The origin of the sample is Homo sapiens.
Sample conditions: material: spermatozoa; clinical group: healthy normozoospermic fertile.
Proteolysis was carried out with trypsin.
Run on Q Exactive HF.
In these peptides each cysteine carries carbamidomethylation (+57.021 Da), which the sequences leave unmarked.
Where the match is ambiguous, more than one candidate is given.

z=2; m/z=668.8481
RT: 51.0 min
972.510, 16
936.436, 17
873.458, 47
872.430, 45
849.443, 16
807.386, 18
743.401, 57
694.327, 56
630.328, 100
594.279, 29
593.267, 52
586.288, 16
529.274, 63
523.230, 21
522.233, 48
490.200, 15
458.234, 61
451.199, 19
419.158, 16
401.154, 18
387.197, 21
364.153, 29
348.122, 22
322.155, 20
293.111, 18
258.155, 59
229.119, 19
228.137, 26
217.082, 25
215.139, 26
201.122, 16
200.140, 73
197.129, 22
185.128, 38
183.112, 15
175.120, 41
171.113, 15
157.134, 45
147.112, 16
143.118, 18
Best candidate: NILM(+15.99)MTVELEK
Certainty: 0.90
Chemical formula: C57H101N13O19S2
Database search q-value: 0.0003
Annotation: 147.112 [y1], 200.140 [a2], 228.137 [b2], 849.443 [y7]